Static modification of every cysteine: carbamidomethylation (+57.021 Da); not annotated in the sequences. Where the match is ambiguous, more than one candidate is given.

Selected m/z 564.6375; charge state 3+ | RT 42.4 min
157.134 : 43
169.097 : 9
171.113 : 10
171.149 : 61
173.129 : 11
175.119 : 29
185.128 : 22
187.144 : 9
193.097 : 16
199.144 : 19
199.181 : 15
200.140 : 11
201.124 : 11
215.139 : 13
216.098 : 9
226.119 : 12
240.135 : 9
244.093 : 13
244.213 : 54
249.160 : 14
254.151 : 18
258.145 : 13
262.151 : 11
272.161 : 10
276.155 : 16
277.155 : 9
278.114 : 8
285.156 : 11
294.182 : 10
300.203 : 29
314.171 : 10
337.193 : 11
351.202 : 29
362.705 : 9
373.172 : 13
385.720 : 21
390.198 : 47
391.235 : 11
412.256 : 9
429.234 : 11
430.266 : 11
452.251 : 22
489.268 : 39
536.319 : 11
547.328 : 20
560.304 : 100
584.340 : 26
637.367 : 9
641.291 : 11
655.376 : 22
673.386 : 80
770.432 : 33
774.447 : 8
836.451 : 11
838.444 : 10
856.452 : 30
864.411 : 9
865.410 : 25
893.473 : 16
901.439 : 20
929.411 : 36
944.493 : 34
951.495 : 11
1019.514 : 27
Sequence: KVTTPGASGGYLAVNEK 99%
Matched intensity: 40%; Bonds covered: 10 of 16; Source protein: Antigenic protein P1 (EHI_015380, P20302); Species: Entamoeba histolytica; Neutral mass: 1690.891 Da
Ions assigned: [(216.10, "int(GAS)"), (226.12, "int(PGA)"), (258.15, "y2-H2O"), (276.16, "y2"), (278.11, "int(GGY)"), (285.16, "int(AVN)"), (362.71, "b8-H2O++"), (373.17, "y3-NH3"), (390.20, "y3"), (412.26, "b4-H2O"), (430.27, "b4"), (489.27, "y4"), (560.30, "y5"), (584.34, "b6"), (637.37, "b7-H2O"), (655.38, "b7"), (673.39, "y6"), (836.45, "y7"), (838.44, "b10-H2O"), (856.45, "b10"), (893.47, "y8"), (1019.51, "b11")]

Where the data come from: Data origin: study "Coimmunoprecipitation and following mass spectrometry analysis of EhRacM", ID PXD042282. The sample was sourced from Entamoeba histolytica HM-1:IMSS. The sample: strain: HM-1:IMSS; material: trophozoites; genotype: HA-EhRacM overexpression; treatment: DSP crosslinking; medium: BIS medium; extract: anti-HA co-immunoprecipitation eluate. Digestion: trypsin. The mass spectrometer was Orbitrap Fusion Lumos.